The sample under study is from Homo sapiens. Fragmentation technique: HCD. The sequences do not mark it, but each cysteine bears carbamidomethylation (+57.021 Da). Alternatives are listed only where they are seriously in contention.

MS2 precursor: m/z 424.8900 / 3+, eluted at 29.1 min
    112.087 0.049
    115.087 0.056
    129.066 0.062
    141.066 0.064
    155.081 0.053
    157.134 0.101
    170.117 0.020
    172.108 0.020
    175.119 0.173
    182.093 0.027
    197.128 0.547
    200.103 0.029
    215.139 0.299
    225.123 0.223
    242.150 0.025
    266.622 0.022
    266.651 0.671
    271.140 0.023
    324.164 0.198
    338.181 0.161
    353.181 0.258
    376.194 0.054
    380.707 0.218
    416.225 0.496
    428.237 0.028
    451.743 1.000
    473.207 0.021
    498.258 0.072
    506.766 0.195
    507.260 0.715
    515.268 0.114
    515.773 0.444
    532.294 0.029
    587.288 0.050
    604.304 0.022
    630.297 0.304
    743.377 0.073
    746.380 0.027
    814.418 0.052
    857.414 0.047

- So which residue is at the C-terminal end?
  Residue: arginine (R).

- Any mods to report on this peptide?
  No reportable modification.

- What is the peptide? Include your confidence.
  ELQAAIDSNRR (confidence 90%)

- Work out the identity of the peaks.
  112.087: imm R-NH3 | 172.108: QA-CO internal | 175.119: y(1) | 200.103: QA internal | 215.139: a(2) | 225.123: b(2)-H2O | 242.150: LQ internal | 266.651: y(4)++ | 271.140: QAA internal | 324.164: y(5)++ | 353.181: b(3)-H2O | 380.707: y(6)++ | 416.225: y(7)++ | 428.237: y(3)-NH3 | 451.743: y(8)++ | 473.207: DSNR internal | 506.766: y(9)-H2O++ | 507.260: y(9)-NH3++ | 515.268: y(4)-NH3 | 515.773: y(9)++ | 532.294: y(4) | 630.297: y(5)-NH3 | 743.377: y(6)-NH3 | 814.418: y(7)-NH3

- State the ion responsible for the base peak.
  m/z 451.743 is identified as y(8)++, representing the last 8 residues (AAIDSNRR), charge 2+.

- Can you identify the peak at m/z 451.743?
  The ion observed at m/z 451.743 is y(8)++. It represents the last 8 residues (AAIDSNRR), charge 2+.

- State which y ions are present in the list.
  y1, y4, y5, y6, y7, y8 and y9.